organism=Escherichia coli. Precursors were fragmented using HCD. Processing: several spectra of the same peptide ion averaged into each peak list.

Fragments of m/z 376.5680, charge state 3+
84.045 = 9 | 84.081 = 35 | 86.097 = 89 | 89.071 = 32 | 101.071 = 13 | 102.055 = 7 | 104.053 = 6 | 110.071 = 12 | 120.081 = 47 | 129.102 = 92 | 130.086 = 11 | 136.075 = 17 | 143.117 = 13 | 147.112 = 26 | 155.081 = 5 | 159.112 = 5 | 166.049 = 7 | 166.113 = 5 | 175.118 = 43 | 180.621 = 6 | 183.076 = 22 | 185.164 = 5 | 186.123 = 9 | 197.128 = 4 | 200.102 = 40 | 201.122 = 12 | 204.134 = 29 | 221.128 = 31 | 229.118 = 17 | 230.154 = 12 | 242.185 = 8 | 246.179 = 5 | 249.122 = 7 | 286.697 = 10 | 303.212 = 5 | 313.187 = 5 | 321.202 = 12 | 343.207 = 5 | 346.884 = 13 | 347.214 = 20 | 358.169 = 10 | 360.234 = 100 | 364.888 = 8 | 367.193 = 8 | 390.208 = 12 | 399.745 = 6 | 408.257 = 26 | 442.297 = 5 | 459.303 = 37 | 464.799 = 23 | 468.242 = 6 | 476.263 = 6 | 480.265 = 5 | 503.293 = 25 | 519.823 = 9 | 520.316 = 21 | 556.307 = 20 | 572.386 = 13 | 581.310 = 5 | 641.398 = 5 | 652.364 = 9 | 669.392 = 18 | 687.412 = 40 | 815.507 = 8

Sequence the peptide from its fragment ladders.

In neutral form, the 3+ precursor at m/z 376.5680 has a mass of 1126.682 Da.

y ladder, read from the C-terminal end, beginning with water plus a proton (19.018):
y1 175.118: +156.100 = R
y2 303.212: +128.094 = K
y3 360.234: +57.022 = G
y4 459.303: +99.069 = V
y5 572.386: +113.083 = L/I
y6 687.412: +115.026 = D
y7 815.507: +128.095 = K
The whole peptide (MH+) lies 312.18 above the last y ion, matching a mass that would fit R + R

From the N-terminus, the b series, with one proton (1.007) as its origin:
b2 200.102: +199.095 = perhaps A + Q (order unknown)
b3 313.187: +113.085 = L/I
b5 556.307: +243.120 = perhaps D + K, or G + W, or R + S (order unknown)
b6 669.392: +113.085 = L/I

From these steps alone: <199.095>LKDLVGKR. I and L are not distinguished.

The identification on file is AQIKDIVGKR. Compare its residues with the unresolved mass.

- AQ: calculated 199.096, observed 199.095
The whole peptide comes to 1126.682 Da, against 1126.682 measured.

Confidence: very high
Peaks accounted for: immonium Q-NH3 84.045 | immonium K-NH3 84.081 | immonium L/I 86.097 | immonium Q 101.071 | y1 175.118 | y3++ 180.621 | b2-NH3 183.076 | GK internal 186.123 | b2 200.102 | DI-CO internal 201.122 | DI internal 229.118 | y4++ 230.154 | IK internal 242.185 | y5++ 286.697 | y2 303.212 | b3 313.187 | y3-NH3 343.207 | y3 360.234 | y7-NH3++ 399.745 | y7++ 408.257 | y4 459.303 | y8++ 464.799 | y9-H2O++ 519.823 | y9-NH3++ 520.316 | b5 556.307 | y5 572.386 | a6 641.398 | b6-NH3 652.364 | b6 669.392 | y6 687.412 | y7 815.507